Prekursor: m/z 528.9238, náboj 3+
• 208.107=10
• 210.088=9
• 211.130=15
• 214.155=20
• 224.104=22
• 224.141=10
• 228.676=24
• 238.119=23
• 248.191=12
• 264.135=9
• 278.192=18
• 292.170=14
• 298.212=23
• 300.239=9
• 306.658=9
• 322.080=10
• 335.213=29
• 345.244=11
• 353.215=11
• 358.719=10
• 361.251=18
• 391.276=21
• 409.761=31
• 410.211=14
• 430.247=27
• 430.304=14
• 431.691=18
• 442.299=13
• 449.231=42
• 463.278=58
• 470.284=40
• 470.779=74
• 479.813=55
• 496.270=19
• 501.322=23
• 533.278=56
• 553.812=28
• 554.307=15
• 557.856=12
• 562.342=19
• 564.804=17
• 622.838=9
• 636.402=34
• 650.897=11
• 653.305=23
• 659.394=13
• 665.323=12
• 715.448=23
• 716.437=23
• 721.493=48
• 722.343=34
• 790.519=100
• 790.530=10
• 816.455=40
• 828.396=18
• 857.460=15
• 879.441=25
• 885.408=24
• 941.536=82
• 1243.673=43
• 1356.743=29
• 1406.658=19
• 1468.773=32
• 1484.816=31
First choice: ER(+6.02)PSGPES(+79.97)PVQGPR(+6.02)
Est. probability: 0.95
Mods: a heavy SILAC label on R2, phosphorylation on S8 and a heavy SILAC label on R14; Precursor error: -0.0 ppm; Intensity explained: 13%; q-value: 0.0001; Protein: Histone-lysine N-methyltransferase 2B (KMT2B, Q9UMN6); Residues: 854-867; Organism: Homo sapiens; Stretches of unproven order: E1-R2, P3-G5, P6-S8, V10-Q11, P13-R14
What each peak is: 278.19 is y2; 292.17 is b2; 335.21 is y3; 496.27 is precursor-H3PO4³⁺; 533.28 is b5; 562.34 is y5; 659.39 is y6; 828.40 is b8-H3PO4; 857.46 is y8-H3PO4

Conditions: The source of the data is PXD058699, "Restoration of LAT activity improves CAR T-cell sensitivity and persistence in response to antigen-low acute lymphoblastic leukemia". The origin of the sample is Homo sapiens. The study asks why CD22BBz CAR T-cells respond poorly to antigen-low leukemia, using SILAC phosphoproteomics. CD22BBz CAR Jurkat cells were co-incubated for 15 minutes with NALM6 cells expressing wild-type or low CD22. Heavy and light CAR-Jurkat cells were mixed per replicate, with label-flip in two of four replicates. The peptides result from digestion with trypsin. Measurements were performed with Q Exactive HF-X as the instrument. The peak lists were processed by MaxQuant, which moves fragments of known charge to their 1+ m/z.